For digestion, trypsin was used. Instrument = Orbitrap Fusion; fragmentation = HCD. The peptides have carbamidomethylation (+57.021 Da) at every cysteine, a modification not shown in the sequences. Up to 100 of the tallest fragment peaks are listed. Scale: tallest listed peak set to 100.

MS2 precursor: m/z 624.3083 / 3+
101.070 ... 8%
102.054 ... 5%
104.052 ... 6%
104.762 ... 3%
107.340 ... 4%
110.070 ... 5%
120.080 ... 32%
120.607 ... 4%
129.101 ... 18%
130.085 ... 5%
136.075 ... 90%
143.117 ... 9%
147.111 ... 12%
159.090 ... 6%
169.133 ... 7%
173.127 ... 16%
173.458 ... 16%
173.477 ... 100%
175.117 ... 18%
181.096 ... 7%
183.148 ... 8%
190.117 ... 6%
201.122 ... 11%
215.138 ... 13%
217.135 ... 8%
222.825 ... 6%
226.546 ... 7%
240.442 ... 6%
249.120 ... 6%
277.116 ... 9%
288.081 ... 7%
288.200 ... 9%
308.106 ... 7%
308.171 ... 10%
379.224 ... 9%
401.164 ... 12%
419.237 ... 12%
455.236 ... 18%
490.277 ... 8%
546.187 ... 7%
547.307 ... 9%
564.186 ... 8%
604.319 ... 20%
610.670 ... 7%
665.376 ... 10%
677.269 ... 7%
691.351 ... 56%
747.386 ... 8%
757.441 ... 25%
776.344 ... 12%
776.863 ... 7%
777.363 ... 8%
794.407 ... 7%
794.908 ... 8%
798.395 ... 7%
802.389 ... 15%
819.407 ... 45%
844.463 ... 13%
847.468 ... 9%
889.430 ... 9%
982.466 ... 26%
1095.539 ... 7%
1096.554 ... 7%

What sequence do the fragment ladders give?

The neutral mass is 1869.903 Da for the 3+ precursor at m/z 624.3083.

y ladder from the C-terminus, baseline water + proton = 19.018:
y1 175.117: +156.099 = R
y2 288.200: +113.083 = L/I
y3 419.237: +131.037 = M
y4 490.277: +71.040 = A
y5 604.319: +114.042 = N
y6 691.351: +87.032 = S
y7 819.407: +128.056 = Q
y8 982.466: +163.059 = Y
y9 1095.539: +113.073 = L/I
MH+ exceeds the last y ion by 775.37, corresponding to an unassigned stretch

b ions read from the N-terminal end; the starting point is a proton (1.007):
b2 277.116: +276.109 = a gap, perhaps E + F
b? 564.186: +287.070 = an unassigned stretch
b? 677.269: +113.083 = L/I
b? 776.344: +99.075 = V
b? 889.430: +113.086 = L/I

These singly charged ions give only part of the sequence: [276.109 Da][287.070 Da]LVLYQSNAMLR. Read L as L or I.

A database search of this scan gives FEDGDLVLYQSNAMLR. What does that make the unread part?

- FE: calculated 276.111, observed 276.109
- DGD: calculated 287.075, observed 287.070
The whole peptide comes to 1869.893 Da, against 1869.903 measured.

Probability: 0.99
What each peak is: 136.075: Imm-Y, 691.351: y_6, 819.407: y_7, 120.080: Imm-F, 982.466: y_8, 604.319: y_5, 175.117: y_1, 802.389: y_7-NH3, 419.237: y_3, 401.164: int(DGDL), 776.344: b_7, 277.116: b_2, 288.200: y_2, 889.430: b_8, 490.277: y_4, 564.186: b_5, 101.070: Imm-Q, 288.081: int(DGD), 546.187: b_5-H2O, 1095.539: y_9, 677.269: b_6, 249.120: a_2, 104.052: Imm-M, 102.054: Imm-E